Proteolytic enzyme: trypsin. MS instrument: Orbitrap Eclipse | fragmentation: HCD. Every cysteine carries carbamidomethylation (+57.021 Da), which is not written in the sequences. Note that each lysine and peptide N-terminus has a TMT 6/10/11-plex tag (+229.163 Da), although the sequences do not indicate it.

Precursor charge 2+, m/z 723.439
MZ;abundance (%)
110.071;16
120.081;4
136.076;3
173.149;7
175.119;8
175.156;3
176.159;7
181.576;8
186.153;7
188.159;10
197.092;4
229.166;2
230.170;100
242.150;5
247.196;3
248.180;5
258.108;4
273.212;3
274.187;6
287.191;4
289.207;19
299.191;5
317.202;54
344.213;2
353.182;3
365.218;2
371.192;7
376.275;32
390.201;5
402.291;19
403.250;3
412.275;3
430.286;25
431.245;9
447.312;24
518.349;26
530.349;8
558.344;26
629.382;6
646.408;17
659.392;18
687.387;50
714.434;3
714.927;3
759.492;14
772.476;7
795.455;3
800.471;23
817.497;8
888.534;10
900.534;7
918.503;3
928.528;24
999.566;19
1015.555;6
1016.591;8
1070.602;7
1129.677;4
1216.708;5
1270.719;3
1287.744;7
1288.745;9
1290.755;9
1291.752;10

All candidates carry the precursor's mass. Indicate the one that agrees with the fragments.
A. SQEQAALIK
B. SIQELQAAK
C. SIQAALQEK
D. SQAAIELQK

Candidate B: SIQELQAAK.

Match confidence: near certain
Peak identities:
| m/z | ion |
|---|---|
| 230.170 | cleaved tag |
| 242.150 | int IQ |
| 258.108 | int QE |
| 289.207 | a1 |
| 317.202 | b1 |
| 353.182 | int IQE-H2O |
| 371.192 | int IQE |
| 376.275 | y1 |
| 402.291 | a2 |
| 412.275 | b2-H2O |
| 430.286 | b2 |
| 447.312 | y2 |
| 518.349 | y3 |
| 530.349 | a3 |
| 558.344 | b3 |
| 629.382 | y4-NH3 |
| 646.408 | y4 |
| 659.392 | a4 |
| 687.387 | b4 |
| 714.434 | prec-H2O++ |
| 714.927 | prec-NH3++ |
| 759.492 | y5 |
| 772.476 | a5 |
| 800.471 | b5 |
| 888.534 | y6 |
| 900.534 | a6 |
| 928.528 | b6 |
| 999.566 | b7 |
| 1016.591 | y7 |
| 1070.602 | b8 |
| 1129.677 | y8 |